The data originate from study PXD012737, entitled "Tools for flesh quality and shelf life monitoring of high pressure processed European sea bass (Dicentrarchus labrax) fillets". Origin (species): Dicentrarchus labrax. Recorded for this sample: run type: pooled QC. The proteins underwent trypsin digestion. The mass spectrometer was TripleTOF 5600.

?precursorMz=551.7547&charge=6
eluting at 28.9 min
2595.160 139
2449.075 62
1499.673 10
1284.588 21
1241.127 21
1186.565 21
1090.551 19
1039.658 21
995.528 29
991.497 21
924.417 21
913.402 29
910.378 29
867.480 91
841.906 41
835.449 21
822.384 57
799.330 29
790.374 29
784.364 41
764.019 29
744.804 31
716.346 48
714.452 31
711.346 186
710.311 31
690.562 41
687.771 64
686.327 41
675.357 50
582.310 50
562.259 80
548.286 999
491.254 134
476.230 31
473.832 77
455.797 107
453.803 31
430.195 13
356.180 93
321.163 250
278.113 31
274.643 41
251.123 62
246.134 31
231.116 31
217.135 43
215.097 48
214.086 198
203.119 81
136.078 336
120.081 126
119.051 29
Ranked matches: {"FMQASEDHMKNHYLDLKDM[+15.9949]PFYGGLC[+71.0371]K": "35%", "FM[+15.9949]QASEDHMKNHYLDLKDMPFYGGLC[+71.0371]K": "10%", "FMQASEDHM[+15.9949]KNHYLDLKDMPFYGGLC[+71.0371]K": "10%", "something else": "45%"}
Observed mass: 3304.485 Da
Fragment annotation for the first candidate: 120.081 imm. F, 136.078 imm. Y, 246.134 y4++, 251.123 a2, 274.643 y5++, 278.113 int(YGG), 321.163 y2, 356.180 y6++, 548.286 y5, 711.346 y6, 2595.160 b21